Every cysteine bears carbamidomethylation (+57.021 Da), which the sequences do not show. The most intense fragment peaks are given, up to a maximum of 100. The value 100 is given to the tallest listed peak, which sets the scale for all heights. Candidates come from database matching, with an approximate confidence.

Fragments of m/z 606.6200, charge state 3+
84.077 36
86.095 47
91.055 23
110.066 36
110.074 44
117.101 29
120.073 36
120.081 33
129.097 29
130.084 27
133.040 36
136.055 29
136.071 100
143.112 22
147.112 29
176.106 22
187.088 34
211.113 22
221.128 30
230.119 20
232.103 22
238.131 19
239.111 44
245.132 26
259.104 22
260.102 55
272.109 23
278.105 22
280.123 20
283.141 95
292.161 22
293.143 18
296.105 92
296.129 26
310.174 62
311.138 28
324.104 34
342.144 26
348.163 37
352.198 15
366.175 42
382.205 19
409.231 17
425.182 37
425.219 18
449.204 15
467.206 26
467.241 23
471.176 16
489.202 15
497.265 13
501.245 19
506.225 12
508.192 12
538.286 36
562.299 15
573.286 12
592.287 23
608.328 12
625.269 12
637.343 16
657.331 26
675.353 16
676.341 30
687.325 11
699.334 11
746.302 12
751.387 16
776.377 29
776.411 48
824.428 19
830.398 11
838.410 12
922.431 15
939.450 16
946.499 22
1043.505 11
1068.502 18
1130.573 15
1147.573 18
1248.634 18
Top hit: VCYFTSNGITHIDYK (confident, 99%)
PTMs: only the fixed ones
Molecular formula: C82H120N20O25S
Calculated mass: 1816.8454 Da
Matched intensity: 24%
Backbone bonds with an ion: 8 of 14
Protein: Small ribosomal subunit protein bS18 (rpsR, P21475)
Measured neutral mass: 1816.838 Da
Order not fixed by the main ion series: V1-C2, Y3-F4, S6-N7, G8-T10, I12-D13
Assigned peaks: 86.095 Imm-L/I | 110.074 Imm-H | 120.081 Imm-F | 130.084 y1-NH3 | 147.112 y1 | 259.104 int SNG | 260.102 b2 | 310.174 y2 | 352.198 int ITH | 366.175 int HID | 538.286 y4 | 657.331 y5-H2O | 675.353 y5 | 946.499 y8 | 1043.505 y9-NH3 | 1147.573 y10 | 1248.634 y11

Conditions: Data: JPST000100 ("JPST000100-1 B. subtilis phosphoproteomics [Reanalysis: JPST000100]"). Derived from Bacillus subtilis. Peptides were generated by digestion with trypsin. These spectra were measured on TripleTOF 5600.